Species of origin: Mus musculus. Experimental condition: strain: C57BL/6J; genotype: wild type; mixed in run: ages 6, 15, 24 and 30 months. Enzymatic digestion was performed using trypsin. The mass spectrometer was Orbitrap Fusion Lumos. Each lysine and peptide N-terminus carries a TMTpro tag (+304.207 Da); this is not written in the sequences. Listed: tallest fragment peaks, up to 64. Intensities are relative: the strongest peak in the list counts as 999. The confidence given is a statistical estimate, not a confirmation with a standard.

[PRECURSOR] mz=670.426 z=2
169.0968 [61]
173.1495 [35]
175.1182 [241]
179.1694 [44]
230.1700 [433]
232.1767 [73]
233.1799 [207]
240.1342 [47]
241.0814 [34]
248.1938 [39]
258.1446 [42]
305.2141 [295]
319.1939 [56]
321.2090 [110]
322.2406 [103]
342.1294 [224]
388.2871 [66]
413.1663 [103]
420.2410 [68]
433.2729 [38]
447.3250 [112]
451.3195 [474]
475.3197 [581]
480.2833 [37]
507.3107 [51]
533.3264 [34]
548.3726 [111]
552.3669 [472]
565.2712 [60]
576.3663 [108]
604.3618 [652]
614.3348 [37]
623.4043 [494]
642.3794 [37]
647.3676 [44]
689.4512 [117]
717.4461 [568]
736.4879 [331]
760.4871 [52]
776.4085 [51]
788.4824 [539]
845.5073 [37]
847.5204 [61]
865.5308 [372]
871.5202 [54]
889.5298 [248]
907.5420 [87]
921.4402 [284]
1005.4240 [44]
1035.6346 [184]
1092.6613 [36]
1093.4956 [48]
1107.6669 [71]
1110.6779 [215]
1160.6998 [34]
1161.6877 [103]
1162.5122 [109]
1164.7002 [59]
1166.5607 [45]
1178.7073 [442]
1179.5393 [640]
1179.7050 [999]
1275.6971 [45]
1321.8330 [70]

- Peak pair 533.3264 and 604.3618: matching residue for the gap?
  That is a gap of 71.0354, so it matches alanine (A) (residue mass 71.0371).

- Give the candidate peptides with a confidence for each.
  DLALATK
Conf.: very strong

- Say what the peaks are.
  604.36 -> b3, 717.45 -> b4, 788.48 -> b5, 623.40 -> y3, 451.32 -> y1, 552.37 -> y2, 736.49 -> y4, 305.21 -> whole tag, 889.53 -> b6, 689.45 -> a4, 576.37 -> a3, 420.24 -> b1, 871.52 -> b6-H2O, 760.49 -> a5, 533.33 -> b2